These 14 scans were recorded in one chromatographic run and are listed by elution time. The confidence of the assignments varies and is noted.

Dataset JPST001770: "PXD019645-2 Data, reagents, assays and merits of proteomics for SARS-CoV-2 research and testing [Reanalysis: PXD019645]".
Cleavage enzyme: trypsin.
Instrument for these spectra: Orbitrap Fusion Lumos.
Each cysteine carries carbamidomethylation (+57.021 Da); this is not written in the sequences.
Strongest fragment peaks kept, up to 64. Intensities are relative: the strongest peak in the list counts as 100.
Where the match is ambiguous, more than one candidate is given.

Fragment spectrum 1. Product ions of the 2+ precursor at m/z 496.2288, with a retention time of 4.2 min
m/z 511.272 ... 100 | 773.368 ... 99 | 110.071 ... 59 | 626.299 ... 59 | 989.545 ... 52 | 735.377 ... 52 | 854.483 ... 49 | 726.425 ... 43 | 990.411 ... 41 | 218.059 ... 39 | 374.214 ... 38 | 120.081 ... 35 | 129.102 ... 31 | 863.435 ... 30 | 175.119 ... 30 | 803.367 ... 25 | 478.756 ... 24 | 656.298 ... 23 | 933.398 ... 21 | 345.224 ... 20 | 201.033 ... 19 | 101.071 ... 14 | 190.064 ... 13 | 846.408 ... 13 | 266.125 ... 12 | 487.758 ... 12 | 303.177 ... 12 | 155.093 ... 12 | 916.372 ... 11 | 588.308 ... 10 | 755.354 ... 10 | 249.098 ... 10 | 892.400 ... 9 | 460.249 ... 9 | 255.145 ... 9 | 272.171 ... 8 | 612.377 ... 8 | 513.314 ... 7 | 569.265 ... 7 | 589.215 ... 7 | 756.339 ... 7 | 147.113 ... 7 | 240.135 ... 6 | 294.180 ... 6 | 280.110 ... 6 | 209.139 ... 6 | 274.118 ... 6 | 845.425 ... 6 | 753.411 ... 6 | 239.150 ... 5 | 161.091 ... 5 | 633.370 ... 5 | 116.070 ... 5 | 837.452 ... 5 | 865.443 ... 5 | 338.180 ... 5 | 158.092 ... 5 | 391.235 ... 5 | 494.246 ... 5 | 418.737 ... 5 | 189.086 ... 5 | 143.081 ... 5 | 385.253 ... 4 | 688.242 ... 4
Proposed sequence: no peptide assigned

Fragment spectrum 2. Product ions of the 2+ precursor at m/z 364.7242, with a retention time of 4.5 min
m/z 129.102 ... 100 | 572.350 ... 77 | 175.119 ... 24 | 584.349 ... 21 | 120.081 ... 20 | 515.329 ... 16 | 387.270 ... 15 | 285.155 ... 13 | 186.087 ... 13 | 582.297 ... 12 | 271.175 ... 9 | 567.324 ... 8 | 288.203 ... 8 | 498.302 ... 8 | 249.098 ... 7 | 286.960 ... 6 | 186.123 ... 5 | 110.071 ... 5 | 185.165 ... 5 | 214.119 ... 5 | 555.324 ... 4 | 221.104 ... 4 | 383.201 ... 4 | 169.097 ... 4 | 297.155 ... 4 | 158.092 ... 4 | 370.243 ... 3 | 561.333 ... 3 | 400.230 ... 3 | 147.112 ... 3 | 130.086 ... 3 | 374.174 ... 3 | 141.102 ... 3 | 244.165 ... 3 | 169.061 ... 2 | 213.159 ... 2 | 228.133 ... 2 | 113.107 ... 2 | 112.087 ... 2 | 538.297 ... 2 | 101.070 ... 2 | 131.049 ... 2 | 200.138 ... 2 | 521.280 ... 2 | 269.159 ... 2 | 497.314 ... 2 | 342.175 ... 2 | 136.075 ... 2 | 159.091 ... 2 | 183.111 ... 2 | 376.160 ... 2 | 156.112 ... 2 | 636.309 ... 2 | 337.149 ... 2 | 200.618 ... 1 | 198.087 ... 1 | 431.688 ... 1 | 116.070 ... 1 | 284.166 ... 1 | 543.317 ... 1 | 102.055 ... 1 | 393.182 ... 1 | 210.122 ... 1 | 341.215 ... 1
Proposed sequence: NVAGVLR (confidence 60%)
Fragment annotation:
112.087: R-NH3 immonium
158.092: y1-NH3
175.119: y1
186.123: a2
214.119: b2
228.133: internal VAG
271.175: y2-NH3
285.155: b3
288.203: y2
341.215: internal AGVL
342.175: b4
370.243: y3-NH3
387.270: y3
498.302: y5-NH3
515.329: y5

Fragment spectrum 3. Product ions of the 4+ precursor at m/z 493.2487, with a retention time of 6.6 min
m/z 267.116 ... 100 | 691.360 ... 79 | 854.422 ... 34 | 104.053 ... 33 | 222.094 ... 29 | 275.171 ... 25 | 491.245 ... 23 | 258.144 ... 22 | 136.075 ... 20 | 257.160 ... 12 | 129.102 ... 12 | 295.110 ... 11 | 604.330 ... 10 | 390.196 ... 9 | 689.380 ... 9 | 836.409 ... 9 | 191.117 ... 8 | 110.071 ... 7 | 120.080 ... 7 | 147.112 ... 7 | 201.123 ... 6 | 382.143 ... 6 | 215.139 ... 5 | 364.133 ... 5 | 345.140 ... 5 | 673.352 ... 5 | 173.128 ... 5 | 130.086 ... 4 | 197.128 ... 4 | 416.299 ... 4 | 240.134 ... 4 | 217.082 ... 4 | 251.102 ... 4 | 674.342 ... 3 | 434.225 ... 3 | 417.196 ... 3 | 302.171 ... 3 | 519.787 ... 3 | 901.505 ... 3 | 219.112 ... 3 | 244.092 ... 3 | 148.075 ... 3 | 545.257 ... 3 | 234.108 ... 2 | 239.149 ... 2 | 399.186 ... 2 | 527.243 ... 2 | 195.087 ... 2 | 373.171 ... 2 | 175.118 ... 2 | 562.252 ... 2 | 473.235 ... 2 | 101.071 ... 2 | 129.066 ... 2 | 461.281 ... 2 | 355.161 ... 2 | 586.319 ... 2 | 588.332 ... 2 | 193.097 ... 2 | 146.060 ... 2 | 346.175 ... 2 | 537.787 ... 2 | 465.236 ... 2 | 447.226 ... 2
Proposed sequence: no confident match

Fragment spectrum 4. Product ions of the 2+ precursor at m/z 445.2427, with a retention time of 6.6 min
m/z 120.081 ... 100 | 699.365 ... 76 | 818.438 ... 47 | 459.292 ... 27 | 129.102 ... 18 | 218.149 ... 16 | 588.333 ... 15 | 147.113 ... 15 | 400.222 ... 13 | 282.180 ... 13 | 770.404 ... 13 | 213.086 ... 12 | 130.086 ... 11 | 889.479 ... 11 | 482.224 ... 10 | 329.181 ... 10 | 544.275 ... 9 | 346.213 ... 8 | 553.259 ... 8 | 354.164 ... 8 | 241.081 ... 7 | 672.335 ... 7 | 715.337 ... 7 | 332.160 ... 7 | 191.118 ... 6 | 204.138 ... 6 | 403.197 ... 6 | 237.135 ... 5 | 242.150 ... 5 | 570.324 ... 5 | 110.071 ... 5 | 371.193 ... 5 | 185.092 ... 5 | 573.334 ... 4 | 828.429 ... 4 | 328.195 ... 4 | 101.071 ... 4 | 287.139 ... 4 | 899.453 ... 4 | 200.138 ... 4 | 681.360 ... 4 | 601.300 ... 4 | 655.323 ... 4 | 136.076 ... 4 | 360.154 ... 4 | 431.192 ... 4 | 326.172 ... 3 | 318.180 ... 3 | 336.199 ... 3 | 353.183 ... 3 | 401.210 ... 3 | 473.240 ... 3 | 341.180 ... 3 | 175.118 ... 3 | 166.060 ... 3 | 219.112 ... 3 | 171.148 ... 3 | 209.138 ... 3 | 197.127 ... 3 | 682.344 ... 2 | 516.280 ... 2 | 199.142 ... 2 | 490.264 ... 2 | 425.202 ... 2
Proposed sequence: AKEQSQAK (confidence 60%) / PDFLQAAK (confidence 5%)
Different peptides fit this precursor.
Fragment annotation (top candidate):
101.071: Q immonium
129.102: y1-H2O
130.086: y1-NH3
147.113: y1
200.138: b2
218.149: y2
328.195: y3-H2O
329.181: b3
346.213: y3
401.210: y7-NH3^2+
516.280: a5
544.275: b5
672.335: b6
818.438: y7
889.479: p

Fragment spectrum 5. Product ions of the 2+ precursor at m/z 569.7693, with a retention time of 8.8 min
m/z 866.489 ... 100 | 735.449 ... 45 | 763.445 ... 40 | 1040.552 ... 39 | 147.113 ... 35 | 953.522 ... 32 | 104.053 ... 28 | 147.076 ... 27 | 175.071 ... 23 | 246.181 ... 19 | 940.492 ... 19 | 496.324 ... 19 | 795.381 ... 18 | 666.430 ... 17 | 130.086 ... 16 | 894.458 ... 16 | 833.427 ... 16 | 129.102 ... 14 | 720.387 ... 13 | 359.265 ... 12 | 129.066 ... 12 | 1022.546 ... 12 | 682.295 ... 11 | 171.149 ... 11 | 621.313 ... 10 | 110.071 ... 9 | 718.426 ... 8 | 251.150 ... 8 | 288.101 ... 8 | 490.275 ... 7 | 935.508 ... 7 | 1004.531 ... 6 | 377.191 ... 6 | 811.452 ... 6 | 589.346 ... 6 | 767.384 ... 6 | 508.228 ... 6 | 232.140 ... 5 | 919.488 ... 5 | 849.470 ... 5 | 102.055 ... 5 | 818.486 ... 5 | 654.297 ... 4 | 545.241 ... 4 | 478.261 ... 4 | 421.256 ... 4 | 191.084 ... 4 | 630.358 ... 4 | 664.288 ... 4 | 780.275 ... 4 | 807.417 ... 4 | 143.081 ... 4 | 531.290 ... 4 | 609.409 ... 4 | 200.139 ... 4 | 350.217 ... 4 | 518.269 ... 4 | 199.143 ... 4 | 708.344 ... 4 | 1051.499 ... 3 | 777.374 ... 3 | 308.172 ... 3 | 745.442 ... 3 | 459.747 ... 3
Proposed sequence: SSSQSTGGNSVK (confidence 25%)
Fragment annotation:
129.102: y1-H2O
130.086: y1-NH3
147.076: a2
147.113: y1
175.071: b2
246.181: y2
1051.499: y11

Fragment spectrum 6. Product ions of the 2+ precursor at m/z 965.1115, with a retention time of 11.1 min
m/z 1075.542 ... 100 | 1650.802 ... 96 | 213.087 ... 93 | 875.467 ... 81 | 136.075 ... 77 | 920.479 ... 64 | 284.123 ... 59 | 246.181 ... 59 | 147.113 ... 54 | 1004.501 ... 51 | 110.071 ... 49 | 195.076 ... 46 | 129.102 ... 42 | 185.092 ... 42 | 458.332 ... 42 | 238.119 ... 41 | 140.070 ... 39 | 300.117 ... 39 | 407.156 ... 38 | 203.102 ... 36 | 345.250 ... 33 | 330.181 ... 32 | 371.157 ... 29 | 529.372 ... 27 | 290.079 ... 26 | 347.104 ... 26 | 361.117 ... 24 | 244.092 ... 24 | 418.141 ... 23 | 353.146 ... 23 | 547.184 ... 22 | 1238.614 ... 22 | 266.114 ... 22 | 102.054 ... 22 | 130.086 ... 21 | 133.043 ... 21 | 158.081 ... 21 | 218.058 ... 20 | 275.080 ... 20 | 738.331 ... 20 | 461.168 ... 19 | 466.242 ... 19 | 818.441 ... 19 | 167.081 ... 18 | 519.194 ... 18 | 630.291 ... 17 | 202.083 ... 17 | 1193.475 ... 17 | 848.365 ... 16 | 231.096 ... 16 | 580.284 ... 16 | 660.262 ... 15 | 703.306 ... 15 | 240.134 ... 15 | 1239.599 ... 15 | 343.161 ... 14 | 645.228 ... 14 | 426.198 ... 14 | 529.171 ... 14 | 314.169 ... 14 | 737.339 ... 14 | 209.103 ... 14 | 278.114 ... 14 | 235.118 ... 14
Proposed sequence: unknown

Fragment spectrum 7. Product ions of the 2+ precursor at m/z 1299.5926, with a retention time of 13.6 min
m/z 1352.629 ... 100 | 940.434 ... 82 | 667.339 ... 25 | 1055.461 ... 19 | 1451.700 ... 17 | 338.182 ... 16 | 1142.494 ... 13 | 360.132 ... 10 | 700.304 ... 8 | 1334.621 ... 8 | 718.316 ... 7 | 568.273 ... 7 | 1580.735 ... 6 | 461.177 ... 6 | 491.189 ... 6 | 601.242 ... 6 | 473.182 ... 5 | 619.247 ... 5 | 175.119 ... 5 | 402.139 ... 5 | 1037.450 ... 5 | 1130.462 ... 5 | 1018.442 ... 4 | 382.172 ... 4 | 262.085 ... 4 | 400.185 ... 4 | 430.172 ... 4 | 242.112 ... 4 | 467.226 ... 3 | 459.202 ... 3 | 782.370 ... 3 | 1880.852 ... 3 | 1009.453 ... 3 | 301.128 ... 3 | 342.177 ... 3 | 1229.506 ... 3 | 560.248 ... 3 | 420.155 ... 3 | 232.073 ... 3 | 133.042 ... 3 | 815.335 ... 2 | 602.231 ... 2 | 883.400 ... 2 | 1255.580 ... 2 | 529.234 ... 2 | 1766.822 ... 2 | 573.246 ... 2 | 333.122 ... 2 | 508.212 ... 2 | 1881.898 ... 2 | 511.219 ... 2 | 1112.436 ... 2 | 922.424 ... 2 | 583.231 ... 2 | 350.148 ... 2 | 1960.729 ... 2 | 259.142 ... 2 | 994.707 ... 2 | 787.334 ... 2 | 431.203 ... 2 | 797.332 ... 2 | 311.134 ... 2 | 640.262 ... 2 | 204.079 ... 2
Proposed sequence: none found

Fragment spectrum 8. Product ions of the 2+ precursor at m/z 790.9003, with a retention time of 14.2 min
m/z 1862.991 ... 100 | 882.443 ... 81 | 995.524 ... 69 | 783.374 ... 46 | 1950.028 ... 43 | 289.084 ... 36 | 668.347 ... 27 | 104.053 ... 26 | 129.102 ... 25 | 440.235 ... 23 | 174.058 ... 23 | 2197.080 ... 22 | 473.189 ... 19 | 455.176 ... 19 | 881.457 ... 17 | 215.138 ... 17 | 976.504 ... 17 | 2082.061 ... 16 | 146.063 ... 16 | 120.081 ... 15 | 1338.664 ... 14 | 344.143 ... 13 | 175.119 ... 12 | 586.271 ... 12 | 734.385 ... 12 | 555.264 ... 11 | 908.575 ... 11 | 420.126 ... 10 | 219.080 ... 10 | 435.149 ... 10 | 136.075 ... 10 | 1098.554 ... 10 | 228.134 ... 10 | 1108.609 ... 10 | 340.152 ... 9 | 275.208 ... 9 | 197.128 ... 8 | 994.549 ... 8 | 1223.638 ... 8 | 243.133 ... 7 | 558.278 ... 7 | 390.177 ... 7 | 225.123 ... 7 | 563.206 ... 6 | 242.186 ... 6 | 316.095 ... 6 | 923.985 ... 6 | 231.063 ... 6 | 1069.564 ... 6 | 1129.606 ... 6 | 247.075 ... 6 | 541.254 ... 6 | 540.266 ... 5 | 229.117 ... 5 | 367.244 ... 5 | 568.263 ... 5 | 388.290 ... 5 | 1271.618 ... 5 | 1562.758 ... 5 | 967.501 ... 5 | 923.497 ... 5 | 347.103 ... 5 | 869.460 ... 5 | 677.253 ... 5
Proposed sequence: none found

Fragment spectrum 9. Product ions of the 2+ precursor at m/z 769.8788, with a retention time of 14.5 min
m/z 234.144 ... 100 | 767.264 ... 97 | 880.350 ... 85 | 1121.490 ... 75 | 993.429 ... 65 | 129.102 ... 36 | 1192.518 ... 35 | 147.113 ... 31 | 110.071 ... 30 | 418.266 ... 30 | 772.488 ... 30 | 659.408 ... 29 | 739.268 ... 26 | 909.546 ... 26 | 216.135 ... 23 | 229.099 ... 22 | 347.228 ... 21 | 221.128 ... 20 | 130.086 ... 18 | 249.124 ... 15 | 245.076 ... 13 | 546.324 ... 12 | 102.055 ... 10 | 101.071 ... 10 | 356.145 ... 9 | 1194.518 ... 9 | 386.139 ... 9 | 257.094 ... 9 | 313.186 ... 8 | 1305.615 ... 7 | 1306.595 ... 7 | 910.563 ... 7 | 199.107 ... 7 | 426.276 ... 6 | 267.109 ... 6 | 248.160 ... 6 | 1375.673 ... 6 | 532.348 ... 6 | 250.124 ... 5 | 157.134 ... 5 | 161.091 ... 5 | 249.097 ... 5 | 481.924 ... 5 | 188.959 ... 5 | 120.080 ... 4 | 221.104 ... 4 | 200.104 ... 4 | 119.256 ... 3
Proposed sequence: not identified

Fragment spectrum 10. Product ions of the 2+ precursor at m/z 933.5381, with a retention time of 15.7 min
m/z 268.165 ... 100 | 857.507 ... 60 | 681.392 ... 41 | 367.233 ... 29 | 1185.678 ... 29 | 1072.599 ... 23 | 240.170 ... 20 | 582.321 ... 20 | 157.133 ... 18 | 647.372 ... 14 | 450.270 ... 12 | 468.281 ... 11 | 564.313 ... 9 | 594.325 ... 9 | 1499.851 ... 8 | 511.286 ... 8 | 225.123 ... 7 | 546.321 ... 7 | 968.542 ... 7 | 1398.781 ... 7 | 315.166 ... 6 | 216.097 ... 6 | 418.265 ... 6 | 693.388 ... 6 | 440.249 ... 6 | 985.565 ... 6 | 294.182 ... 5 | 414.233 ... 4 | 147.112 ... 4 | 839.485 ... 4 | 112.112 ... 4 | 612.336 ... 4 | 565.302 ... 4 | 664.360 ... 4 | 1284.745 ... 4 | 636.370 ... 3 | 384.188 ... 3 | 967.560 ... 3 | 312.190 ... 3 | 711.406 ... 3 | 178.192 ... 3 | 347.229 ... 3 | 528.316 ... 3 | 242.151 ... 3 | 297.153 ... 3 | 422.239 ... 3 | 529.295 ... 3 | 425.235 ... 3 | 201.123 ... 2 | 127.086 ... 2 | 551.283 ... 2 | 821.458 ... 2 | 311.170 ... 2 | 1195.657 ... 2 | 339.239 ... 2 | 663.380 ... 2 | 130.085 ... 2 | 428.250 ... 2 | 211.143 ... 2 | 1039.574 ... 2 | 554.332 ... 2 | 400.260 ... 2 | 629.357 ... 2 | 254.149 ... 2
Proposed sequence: none found

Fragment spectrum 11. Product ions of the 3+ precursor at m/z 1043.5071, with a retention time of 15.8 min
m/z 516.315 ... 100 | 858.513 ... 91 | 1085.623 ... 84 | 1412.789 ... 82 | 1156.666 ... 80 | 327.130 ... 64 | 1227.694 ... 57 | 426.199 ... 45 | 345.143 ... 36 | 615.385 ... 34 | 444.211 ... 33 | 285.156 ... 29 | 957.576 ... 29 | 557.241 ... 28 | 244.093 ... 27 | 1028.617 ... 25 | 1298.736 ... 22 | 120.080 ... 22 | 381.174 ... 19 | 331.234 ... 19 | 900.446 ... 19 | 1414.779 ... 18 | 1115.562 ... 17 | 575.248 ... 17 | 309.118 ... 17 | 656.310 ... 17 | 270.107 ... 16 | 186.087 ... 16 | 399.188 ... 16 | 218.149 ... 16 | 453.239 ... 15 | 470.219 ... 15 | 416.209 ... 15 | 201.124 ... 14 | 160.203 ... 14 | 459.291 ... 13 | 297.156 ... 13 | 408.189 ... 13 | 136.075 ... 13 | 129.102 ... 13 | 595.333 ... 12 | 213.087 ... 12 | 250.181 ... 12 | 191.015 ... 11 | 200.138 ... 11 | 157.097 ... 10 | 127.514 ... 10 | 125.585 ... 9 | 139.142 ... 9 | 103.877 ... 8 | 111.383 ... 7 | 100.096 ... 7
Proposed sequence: not identified

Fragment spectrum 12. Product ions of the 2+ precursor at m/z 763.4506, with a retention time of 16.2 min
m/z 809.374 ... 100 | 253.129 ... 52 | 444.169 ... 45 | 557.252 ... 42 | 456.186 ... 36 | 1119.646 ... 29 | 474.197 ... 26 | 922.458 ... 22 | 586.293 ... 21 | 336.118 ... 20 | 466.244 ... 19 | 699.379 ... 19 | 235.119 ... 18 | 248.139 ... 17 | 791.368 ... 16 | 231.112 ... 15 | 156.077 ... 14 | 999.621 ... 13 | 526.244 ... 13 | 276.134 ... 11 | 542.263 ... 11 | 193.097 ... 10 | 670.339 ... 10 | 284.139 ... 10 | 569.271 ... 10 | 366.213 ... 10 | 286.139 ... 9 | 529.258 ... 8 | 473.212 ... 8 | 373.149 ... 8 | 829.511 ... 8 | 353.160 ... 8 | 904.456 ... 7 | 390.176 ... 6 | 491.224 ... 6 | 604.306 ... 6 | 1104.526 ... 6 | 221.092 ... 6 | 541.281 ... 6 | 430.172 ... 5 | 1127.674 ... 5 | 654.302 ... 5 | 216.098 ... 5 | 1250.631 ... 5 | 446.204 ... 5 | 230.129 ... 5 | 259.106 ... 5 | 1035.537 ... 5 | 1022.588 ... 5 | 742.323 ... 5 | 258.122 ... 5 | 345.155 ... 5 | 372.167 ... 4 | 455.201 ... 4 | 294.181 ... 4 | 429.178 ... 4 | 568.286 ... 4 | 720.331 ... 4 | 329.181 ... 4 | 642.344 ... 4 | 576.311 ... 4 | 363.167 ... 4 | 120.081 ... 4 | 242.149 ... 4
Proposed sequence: no peptide assigned

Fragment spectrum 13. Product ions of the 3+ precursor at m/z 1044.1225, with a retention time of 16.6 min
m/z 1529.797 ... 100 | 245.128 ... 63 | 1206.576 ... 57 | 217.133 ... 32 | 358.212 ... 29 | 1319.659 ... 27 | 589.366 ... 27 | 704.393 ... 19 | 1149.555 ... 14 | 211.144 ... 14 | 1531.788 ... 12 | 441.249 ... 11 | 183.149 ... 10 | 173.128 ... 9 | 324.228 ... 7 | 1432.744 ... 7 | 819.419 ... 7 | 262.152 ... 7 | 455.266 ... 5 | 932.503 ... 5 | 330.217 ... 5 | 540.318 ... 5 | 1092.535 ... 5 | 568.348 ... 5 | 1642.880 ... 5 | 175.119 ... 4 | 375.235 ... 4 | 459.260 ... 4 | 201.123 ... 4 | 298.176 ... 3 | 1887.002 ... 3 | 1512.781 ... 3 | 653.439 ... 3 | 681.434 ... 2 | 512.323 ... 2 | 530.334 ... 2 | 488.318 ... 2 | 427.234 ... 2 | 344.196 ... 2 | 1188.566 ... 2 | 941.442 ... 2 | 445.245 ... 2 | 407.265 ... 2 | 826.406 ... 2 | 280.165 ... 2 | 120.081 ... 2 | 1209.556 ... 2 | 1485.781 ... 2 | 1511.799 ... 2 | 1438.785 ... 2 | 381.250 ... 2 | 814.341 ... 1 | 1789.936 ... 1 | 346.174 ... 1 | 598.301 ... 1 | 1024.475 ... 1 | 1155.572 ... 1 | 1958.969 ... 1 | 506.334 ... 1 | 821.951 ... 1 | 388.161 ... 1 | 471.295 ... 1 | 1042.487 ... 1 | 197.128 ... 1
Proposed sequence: unidentified

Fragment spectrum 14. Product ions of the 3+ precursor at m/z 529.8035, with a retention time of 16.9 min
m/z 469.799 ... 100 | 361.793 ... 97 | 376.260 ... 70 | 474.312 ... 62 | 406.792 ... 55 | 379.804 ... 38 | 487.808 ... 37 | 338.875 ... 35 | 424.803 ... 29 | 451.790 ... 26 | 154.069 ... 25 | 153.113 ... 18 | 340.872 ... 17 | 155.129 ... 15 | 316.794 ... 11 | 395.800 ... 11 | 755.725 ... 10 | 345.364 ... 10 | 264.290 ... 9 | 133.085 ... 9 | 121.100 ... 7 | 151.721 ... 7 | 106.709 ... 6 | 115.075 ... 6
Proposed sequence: no peptide assigned